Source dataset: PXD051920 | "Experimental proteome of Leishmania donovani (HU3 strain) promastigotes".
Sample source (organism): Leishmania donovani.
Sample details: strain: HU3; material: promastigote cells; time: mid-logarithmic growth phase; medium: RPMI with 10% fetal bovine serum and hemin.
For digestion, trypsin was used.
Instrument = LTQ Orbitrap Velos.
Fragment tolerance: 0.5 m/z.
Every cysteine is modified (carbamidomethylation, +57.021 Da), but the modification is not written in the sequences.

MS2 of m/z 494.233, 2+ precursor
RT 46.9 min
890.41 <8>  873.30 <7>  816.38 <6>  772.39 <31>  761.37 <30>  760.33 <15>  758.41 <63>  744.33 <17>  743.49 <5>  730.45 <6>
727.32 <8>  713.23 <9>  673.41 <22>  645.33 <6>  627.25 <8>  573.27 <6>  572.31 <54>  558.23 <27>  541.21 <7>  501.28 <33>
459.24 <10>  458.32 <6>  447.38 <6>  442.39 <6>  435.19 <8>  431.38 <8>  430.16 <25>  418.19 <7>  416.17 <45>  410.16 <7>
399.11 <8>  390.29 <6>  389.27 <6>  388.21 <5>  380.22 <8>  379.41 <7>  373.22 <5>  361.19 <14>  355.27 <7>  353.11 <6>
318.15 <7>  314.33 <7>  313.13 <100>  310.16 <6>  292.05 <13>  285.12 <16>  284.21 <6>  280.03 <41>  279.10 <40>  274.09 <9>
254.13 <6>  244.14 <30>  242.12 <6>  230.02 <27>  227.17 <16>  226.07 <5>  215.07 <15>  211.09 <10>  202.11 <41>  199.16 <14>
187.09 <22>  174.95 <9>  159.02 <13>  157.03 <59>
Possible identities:
- NDWAAGEPK (prob. 99%)
Modifications: none
Elemental formula: C43H62N12O15
Backbone bonds with an ion: 6 of 8
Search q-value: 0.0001
Ions assigned:
159.02	imm. W
202.11	a(2)
226.07	y(2)-H2O
227.17	y(2)-NH3
230.02	b(2)
244.14	y(2)
355.27	y(3)-H2O
373.22	y(3)
388.21	a(3)
399.11	b(3)-NH3
416.17	b(3)
430.16	y(4)
459.24	a(4)
501.28	y(5)
541.21	b(5)-NH3
558.23	b(5)
572.31	y(6)
573.27	y(6) iso1
727.32	b(7)-NH3
744.33	b(7)
758.41	y(7)